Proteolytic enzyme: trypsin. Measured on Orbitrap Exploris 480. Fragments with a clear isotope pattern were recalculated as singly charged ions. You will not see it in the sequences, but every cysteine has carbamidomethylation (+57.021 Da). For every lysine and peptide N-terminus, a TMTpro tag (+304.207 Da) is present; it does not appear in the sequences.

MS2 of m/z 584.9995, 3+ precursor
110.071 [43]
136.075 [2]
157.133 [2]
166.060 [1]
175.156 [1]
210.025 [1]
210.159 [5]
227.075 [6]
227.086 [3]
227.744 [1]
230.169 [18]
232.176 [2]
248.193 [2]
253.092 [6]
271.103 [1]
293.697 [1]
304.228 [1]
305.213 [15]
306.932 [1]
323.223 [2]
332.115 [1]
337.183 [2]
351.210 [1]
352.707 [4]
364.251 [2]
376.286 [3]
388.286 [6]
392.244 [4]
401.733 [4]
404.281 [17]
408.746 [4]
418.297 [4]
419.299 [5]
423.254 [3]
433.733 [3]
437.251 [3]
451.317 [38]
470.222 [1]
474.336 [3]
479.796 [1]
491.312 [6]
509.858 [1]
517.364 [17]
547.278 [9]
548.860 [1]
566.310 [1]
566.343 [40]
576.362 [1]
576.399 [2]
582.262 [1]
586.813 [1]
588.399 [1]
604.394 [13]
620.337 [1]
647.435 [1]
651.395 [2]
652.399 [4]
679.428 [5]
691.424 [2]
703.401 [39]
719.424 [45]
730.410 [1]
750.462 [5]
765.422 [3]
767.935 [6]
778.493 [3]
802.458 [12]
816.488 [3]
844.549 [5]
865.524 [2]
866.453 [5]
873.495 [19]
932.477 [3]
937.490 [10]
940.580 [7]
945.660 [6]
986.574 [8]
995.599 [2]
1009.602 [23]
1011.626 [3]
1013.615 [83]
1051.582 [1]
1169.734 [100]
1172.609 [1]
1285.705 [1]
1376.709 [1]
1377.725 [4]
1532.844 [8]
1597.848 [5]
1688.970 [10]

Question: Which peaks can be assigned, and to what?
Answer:
m/z 451.317: y1
m/z 566.343: y2
m/z 703.401: y3
m/z 816.488: y4
m/z 408.746: y4²⁺
m/z 404.281: b1
m/z 517.364: b2
m/z 604.394: b3
m/z 719.424: b4
m/z 866.453: b5
m/z 937.490: b6
m/z 1172.609: y8-CH4SO
m/z 1285.705: y9-CH4SO
m/z 802.458: b5-CH4SO
m/z 873.495: b6-CH4SO
m/z 986.574: b7-CH4SO
m/z 376.286: a1
m/z 576.399: a3
m/z 691.424: a4
m/z 110.071: immonium H
m/z 305.213: cleaved tag

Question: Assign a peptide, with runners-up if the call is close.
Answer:
- VLSDM[Oxidation]AIHDK (secure)

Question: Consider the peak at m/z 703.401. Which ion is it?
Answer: Peak at m/z 703.401, assigned y3: the last 3 residues (HDK), charge 1+.